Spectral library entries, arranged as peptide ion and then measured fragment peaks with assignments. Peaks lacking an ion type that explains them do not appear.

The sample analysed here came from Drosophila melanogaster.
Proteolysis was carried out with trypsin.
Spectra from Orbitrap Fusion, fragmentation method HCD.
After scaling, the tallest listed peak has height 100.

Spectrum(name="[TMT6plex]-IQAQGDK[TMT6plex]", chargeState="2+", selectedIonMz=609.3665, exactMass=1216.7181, peak_mz=[230.170, 315.259, 343.254, 376.275, 443.318, 471.312, 491.302, 514.355, 542.350, 548.323, 600.359, 600.853, 642.410, 659.356, 670.406, 676.383, 747.419, 825.430, 842.455, 857.465, 858.451, 875.477], RelativeIntensity=[100, 21, 19, 37, 4, 21, 5, 5, 10, 11, 3, 8, 4, 4, 9, 8, 14, 2, 17, 4, 9, 21], assignment=["intact tag", "a1", "b1", "y1", "a2", "b2", "y2", "a3", "b3", "y3", "parent-H2O²⁺", "parent-NH3²⁺", "a4", "y4-NH3", "b4", "y4", "y5", "b6-NH3", "b6", "y6-H2O", "y6-NH3", "y6"])
Certainty: 99%

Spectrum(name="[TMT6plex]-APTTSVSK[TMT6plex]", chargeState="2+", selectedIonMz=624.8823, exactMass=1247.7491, peak_mz=[171.113, 181.097, 199.107, 230.170, 273.212, 282.144, 300.155, 301.207, 376.275, 387.187, 398.260, 445.296, 463.307, 471.312, 474.782, 499.307, 562.376, 572.360, 582.343, 600.356, 615.876, 631.398, 649.407, 659.391, 669.375, 687.387, 732.444, 750.455, 758.460, 768.444, 786.454, 833.496, 851.503, 873.488, 930.545, 948.555], RelativeIntensity=[4, 3, 6, 100, 53, 4, 2, 62, 14, 5, 3, 2, 34, 3, 2, 5, 12, 3, 1, 5, 4, 1, 19, 2, 3, 12, 1, 20, 4, 1, 8, 2, 13, 5, 5, 80], assignment=["internal PT-CO", "internal PT-H2O", "internal PT", "intact tag", "a1", "internal PTT-H2O", "internal PTT", "b1", "y1", "internal PTTS", "b2", "y2-H2O", "y2", "a3", "y7²⁺", "b3", "y3", "a4", "b4-H2O", "b4", "parent-H2O²⁺", "y4-H2O", "y4", "a5", "b5-H2O", "b5", "y5-H2O", "y5", "a6", "b6-H2O", "b6", "y6-H2O", "y6", "b7", "y7-H2O", "y7"])
Certainty: 99%